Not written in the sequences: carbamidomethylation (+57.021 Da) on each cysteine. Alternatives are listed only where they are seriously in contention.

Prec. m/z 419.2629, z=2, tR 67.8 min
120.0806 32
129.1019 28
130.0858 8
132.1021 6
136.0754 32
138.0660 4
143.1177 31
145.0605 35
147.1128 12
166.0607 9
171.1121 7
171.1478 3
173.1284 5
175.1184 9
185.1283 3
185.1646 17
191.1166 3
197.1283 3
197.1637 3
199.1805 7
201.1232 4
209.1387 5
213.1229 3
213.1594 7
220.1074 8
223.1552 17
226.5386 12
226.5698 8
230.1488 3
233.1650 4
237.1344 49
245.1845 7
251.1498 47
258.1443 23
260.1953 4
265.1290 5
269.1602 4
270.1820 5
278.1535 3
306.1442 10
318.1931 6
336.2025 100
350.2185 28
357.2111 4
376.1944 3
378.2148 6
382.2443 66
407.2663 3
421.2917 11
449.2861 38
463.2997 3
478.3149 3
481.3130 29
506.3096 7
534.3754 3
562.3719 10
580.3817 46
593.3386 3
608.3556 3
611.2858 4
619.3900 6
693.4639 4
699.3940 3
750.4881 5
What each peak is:
- y1, 132.1021
- b2, 145.0605
- a3, 230.1488
- y2, 245.1845
- b3, 258.1443
- GIV internal, 270.1820
- VVH internal, 336.2025
- VHL internal, 350.2185
- b4, 357.2111
- y3, 382.2443
- IVVH internal, 449.2861
- y4-H2O, 463.2997
- y4, 481.3130
- y5, 580.3817
- b6, 593.3386
- y6, 693.4639
- y7, 750.4881
Candidate: SGIVVHLI
Match confidence: near certain
Other candidates: -
Modifications: none
Molecular formula: C39H68N10O10
Precursor mass error: -0.9 ppm
Intensity explained: 46%
Taxon: Fervidobacterium pennivorans
Measured neutral mass: 836.511 Da

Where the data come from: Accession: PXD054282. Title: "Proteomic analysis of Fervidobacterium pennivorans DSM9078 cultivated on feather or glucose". In terms of species, the sample is from Fervidobacterium pennivorans DSM 9078. Experimental condition: strain: DSM 9078; genome: CP003260. enzyme=trypsin. The experiment used Orbitrap Exploris 480 as its mass spectrometer.